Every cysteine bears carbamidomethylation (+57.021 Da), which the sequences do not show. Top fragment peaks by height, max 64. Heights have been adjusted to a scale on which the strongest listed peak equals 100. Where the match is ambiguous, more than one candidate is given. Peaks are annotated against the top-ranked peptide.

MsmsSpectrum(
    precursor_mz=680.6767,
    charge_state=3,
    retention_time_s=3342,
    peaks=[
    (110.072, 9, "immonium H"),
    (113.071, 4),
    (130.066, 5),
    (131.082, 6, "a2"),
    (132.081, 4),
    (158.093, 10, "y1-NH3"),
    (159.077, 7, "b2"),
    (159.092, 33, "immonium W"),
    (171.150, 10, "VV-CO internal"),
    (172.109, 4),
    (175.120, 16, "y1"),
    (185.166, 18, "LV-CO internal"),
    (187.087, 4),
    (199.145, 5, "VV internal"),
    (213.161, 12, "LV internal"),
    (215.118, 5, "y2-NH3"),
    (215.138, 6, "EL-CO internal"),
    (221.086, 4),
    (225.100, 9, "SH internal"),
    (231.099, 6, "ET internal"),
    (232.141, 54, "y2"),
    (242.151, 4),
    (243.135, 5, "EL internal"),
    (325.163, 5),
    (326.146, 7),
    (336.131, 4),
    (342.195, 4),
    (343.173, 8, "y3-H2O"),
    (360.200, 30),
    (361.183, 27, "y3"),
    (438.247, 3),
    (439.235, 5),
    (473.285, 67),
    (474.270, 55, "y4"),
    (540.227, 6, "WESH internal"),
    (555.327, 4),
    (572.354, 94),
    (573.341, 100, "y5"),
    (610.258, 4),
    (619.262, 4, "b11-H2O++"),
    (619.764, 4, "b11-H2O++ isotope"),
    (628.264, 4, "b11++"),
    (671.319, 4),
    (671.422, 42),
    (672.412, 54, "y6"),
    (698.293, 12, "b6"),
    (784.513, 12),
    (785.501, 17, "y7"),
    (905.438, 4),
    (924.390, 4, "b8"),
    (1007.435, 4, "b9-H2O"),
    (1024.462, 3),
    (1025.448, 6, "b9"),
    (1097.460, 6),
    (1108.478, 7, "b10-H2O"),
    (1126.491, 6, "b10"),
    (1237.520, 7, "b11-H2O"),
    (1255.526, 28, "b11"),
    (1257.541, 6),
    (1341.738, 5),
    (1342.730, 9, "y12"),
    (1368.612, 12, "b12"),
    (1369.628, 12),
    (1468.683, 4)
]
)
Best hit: GTWESHPETTELVVLQ(deam)GR - 0.65; else GTWESHPETTELVVLQGR isolated at M+1 - 0.35
The 1 Da shift has two readings: isotope or deamidation.
From protein: Guanine nucleotide-binding protein-like 1 (GNL1, P36915)
Location: 528-545
Organism: Homo sapiens
Precursor neutral mass: 2039.008 Da

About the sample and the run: This sample is of Homo sapiens origin. For digestion, trypsin was used. Fragmented by HCD.